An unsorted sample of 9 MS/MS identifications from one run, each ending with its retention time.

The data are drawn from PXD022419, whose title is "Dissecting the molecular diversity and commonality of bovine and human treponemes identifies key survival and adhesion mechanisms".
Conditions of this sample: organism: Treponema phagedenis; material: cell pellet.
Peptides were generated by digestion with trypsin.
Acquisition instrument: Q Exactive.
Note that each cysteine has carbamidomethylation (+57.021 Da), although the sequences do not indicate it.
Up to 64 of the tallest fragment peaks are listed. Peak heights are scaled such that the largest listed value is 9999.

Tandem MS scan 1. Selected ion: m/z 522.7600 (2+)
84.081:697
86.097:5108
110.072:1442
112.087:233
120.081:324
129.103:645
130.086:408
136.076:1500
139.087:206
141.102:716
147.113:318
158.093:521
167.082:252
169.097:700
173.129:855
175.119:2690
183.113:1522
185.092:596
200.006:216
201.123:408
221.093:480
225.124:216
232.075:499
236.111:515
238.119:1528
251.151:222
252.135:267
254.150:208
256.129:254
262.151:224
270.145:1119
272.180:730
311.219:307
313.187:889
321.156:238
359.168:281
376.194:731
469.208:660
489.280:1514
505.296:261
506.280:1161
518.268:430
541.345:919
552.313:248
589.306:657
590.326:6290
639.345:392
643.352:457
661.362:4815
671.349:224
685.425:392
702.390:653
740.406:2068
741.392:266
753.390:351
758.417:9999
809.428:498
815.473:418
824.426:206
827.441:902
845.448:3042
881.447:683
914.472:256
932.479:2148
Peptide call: YGANSTIYR 99%
Peak assignments: 86.097 = imm L/I, 175.119 = y_1, 136.076 = imm Y, 881.447 = y_8, 158.093 = y_1-NH3, 221.093 = b_2, 639.345 = y_5, 753.390 = y_6, 552.313 = y_4, 321.156 = y_2-NH3, 112.087 = imm R-NH3, 824.426 = y_7
Likely co-fragmented peptide: LSSPATLNSR (2+), giving 201.123 = b_2, 262.151 = y_2, 376.194 = y_3, 489.280 = y_4, 590.326 = y_5, 661.362 = y_6, 758.417 = y_7, 845.448 = y_8, 932.479 = y_9
RT: 29.1 min

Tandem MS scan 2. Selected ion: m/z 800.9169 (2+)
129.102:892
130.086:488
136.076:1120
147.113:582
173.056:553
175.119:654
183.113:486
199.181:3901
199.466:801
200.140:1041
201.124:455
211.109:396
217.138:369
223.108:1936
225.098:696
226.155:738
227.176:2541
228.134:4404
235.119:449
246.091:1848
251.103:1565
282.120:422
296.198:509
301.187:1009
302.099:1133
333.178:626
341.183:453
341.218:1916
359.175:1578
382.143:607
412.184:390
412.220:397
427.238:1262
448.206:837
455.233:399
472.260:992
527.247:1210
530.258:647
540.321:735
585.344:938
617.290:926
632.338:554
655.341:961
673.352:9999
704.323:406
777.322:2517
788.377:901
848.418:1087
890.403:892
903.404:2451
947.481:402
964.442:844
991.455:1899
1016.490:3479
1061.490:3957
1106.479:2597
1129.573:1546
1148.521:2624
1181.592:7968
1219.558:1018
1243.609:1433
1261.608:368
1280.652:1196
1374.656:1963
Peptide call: LIMNLIDDPKDADK 99%
Peak assignments: 673.352 = y_6, 199.181 = a_2, 1016.490 = y_9, 227.176 = b_2, 903.404 = y_8, 1374.656 = y_12, 359.175 = IMN internal, 1129.573 = y_10, 1243.609 = y_11, 527.247 = PKDAD internal, 302.099 = DAD internal, 472.260 = b_4, 655.341 = y_6-H2O, 585.344 = b_5, 788.377 = y_7, 129.102 = y_1-H2O, 448.206 = y_4, 333.178 = y_3, 147.113 = y_1, 130.086 = y_1-NH3, 341.183 = DPK internal, 455.233 = b_4-NH3, 412.220 = PKDA internal
Likely co-fragmented peptide: INLISPPYEQADNK (2+), giving 228.134 = b_2, 341.218 = b_3, 704.323 = y_6, 964.442 = y_8, 1061.490 = y_9, 1148.521 = y_10, 1261.608 = y_11
RT: 50.5 min

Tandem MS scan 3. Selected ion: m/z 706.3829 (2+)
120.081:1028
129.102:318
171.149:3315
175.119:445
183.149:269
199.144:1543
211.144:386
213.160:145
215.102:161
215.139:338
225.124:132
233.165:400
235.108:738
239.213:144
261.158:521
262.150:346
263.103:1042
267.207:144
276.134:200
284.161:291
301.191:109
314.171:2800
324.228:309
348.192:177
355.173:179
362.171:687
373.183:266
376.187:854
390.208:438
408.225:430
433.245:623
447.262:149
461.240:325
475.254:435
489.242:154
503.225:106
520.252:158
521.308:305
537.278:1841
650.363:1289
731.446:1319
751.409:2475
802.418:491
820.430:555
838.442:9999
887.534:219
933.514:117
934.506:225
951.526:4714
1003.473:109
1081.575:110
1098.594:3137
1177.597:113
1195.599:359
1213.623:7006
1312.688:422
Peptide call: VVDFLSTLFQSR 99%
Peak assignments: 838.442 = y_7, 1213.623 = y_10, 951.526 = y_8, 171.149 = a_2, 1098.594 = y_9, 314.171 = b_3, 751.409 = y_6, 537.278 = y_4, 199.144 = b_2, 650.363 = y_5, 263.103 = DF internal, 120.081 = imm F, 376.187 = DFL internal, 235.108 = DF-CO internal, 362.171 = VDF internal, 433.245 = a_4, 820.430 = y_7-H2O, 261.158 = FL internal, 175.119 = y_1, 390.208 = y_3, 475.254 = VDFL internal, 1312.688 = y_11, 233.165 = FL-CO internal, 262.150 = y_2, 215.139 = TL internal, 461.240 = b_4, 373.183 = y_3-NH3, 934.506 = y_8-NH3, 276.134 = FQ internal, 348.192 = FLS internal, 215.102 = VD internal, 520.252 = y_4-NH3, 933.514 = y_8-H2O, 1081.575 = y_9-NH3
RT: 78.3 min

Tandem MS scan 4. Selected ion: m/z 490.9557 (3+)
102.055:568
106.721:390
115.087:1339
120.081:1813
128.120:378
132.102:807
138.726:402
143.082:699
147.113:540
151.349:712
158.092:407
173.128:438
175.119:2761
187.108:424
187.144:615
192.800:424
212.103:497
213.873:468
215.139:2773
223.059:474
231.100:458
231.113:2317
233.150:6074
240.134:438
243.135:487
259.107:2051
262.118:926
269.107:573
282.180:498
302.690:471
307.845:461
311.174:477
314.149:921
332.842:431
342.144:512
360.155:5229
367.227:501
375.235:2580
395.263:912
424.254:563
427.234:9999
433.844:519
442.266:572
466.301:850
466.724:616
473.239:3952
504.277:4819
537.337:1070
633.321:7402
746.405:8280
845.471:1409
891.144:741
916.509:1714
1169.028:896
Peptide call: AASVLLAVLEESLR 99%
Peak assignments: 746.405 = y_6, 633.321 = y_5, 504.277 = y_4, 175.119 = y_1, 375.235 = y_3, 916.509 = y_8, 845.471 = y_7, 115.087 = a_2, 537.337 = b_6-H2O, 143.082 = b_2, 442.266 = b_5, 102.055 = imm E, 424.254 = b_5-H2O, 212.103 = b_3-H2O, 311.174 = b_4-H2O, 158.092 = y_1-NH3
RT: 82.6 min

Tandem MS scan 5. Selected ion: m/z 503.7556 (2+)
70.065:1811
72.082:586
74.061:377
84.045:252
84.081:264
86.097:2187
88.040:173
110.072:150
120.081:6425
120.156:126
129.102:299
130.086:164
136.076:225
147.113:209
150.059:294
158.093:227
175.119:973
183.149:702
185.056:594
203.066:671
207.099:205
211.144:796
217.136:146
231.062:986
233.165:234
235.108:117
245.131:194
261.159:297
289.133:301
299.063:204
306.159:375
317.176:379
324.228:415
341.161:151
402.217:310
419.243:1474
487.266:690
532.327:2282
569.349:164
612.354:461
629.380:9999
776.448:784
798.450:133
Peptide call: DDFPLLMR 99%
Peak assignments: 629.380 = y_5, 120.081 = imm F, 532.327 = y_4, 86.097 = imm L/I, 70.065 = imm P, 419.243 = y_3, 231.062 = b_2, 175.119 = y_1, 211.144 = PL internal, 776.448 = y_6, 183.149 = PL-CO internal, 203.066 = a_2, 612.354 = y_5-NH3, 324.228 = PLL internal, 306.159 = y_2, 402.217 = y_3-NH3, 289.133 = y_2-NH3, 158.093 = y_1-NH3, 245.131 = FP internal, 88.040 = a_1
RT: 63.6 min

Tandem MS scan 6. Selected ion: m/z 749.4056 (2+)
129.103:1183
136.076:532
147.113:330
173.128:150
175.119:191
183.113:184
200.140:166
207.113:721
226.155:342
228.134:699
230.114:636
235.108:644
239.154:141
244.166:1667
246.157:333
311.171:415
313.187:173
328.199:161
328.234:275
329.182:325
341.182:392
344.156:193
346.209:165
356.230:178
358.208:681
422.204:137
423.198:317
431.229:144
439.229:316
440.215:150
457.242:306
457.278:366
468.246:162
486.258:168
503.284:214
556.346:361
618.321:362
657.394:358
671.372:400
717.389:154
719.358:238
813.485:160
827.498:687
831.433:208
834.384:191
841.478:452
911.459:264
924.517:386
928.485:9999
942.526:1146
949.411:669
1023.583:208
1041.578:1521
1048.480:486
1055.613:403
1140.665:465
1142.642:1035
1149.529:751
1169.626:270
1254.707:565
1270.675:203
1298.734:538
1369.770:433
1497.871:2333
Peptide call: LNTQIPNVTAAEAR 99%
Peak assignments: 928.485 = y_9, 1041.578 = y_10, 228.134 = b_2, 230.114 = TQ internal, 311.171 = b_3-H2O, 618.321 = y_6, 246.157 = y_2, 329.182 = b_3, 439.229 = b_4-H2O, 457.242 = b_4, 1169.626 = y_11, 911.459 = y_9-NH3, 831.433 = y_8, 1270.675 = y_12, 344.156 = NTQ internal, 175.119 = y_1, 200.140 = a_2, 717.389 = y_7, 440.215 = b_4-NH3
Likely co-fragmented peptide: AYITVDDSENLEK (2+), giving 147.113 = y_1, 235.108 = b_2, 503.284 = y_4, 719.358 = y_6, 834.384 = y_7, 949.411 = y_8, 1048.480 = y_9, 1149.529 = y_10
RT: 43.6 min

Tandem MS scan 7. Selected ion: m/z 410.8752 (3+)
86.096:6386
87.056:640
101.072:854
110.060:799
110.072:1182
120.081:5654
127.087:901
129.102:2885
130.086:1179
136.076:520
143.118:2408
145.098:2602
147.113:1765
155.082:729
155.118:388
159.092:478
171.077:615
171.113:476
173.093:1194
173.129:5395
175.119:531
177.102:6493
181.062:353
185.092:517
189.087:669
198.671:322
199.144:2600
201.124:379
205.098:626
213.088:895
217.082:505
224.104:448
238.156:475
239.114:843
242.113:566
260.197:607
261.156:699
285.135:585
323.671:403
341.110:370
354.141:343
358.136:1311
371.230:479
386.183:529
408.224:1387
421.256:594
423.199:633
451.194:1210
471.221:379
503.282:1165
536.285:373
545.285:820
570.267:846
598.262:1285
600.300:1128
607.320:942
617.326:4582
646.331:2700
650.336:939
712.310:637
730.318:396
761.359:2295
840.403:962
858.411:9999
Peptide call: ATSIPDTHFNK 99%
Peak assignments: 858.411 = y_7, 86.096 = imm L/I, 120.081 = imm F, 173.129 = SI-CO internal, 129.102 = y_1-H2O, 646.331 = y_5, 145.098 = a_2, 761.359 = y_6, 147.113 = y_1, 408.224 = y_3, 598.262 = PDTHF internal, 451.194 = PDTH internal, 173.093 = b_2, 110.072 = imm H, 130.086 = y_1-NH3, 840.403 = y_7-H2O, 213.088 = PD internal, 239.114 = TH internal, 545.285 = y_4, 155.082 = b_2-H2O, 261.156 = y_2, 189.087 = TS internal, 87.056 = imm N, 712.310 = PDTHFN internal, 171.077 = TS-H2O internal, 285.135 = HF internal, 242.113 = b_3-H2O, 386.183 = THF internal, 185.092 = PD-CO internal, 217.082 = DT internal, 323.671 = y_5^2, 201.124 = SI internal, 354.141 = DTH internal
RT: 29.1 min

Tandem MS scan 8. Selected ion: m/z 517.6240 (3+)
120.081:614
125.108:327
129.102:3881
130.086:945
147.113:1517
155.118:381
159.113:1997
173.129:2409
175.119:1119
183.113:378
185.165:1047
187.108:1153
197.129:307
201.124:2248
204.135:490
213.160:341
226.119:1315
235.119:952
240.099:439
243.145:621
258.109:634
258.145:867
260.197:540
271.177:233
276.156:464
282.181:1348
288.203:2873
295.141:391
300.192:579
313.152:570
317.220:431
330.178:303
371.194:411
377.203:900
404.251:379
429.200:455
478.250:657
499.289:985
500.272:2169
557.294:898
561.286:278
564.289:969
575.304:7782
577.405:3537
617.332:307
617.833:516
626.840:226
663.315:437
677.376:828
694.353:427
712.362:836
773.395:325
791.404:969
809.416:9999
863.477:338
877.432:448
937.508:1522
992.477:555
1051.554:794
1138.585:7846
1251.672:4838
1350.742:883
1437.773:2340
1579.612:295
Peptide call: LSVLSNKPHPTTEK 99%
Peak assignments: 809.416 = y_7, 1138.585 = y_10, 575.304 = y_5, 1251.672 = y_11, 129.102 = y_1-H2O, 173.129 = a_2, 1437.773 = y_13, 201.124 = b_2, 159.113 = SV-CO internal, 937.508 = y_8, 147.113 = y_1, 282.181 = b_3-H2O, 187.108 = SV internal, 185.165 = VL-CO internal, 791.404 = y_7-H2O, 235.119 = PH internal, 130.086 = y_1-NH3, 377.203 = y_3, 557.294 = y_5-H2O, 1350.742 = y_12, 258.145 = y_2-H2O, 712.362 = y_6, 1051.554 = y_9, 478.250 = y_4, 243.145 = NK internal, 300.192 = b_3, 276.156 = y_2, 429.200 = PTTE internal, 663.315 = PHPTTE internal, 694.353 = y_6-H2O, 183.113 = b_2-H2O, 213.160 = VL internal, 617.332 = y_11-H2O^2, 330.178 = SNK internal, 561.286 = y_10-NH3^2
RT: 23.4 min

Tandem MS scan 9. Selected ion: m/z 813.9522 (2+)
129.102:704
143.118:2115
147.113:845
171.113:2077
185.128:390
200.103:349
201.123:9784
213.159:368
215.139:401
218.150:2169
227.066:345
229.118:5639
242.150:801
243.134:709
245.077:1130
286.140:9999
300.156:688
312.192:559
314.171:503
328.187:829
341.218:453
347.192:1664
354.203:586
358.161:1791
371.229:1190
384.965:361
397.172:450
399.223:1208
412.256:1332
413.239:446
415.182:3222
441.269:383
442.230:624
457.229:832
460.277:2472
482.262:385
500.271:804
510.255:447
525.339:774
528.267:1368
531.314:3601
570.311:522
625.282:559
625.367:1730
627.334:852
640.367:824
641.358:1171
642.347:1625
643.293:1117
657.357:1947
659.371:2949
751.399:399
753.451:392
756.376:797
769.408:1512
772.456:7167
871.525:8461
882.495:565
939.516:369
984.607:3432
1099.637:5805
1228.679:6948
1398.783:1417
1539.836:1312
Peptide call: DIGLEDIVLQAIEAK 99%
Peak assignments: 286.140 = b_3, 201.123 = a_2, 871.525 = y_8, 772.456 = y_7, 1228.679 = y_11, 1099.637 = y_10, 229.118 = b_2, 531.314 = y_5, 984.607 = y_9, 415.182 = GLED internal, 659.371 = y_6, 460.277 = y_4, 218.150 = y_2, 143.118 = IG-CO internal, 171.113 = IG internal, 358.161 = LED internal, 347.192 = y_3, 642.347 = y_6-NH3, 1398.783 = y_13, 528.267 = b_5, 412.256 = VLQA internal, 399.223 = b_4, 371.229 = a_4, 641.358 = y_6-H2O, 245.077 = ED internal, 643.293 = b_6, 147.113 = y_1, 457.229 = EDIV internal, 328.187 = DIV internal, 500.271 = a_5, 242.150 = LQ internal, 756.376 = b_7, 243.134 = LE internal, 129.102 = y_1-H2O, 300.156 = GLE internal, 442.230 = QAIE internal, 625.282 = b_6-H2O, 314.171 = AIE internal, 341.218 = VLQ internal, 510.255 = b_5-H2O, 413.239 = IGLE internal, 215.139 = LE-CO internal, 185.128 = AI internal, 441.269 = DIVL internal, 213.159 = IV internal, 200.103 = QA internal, 227.066 = ED-H2O internal
RT: 90.6 min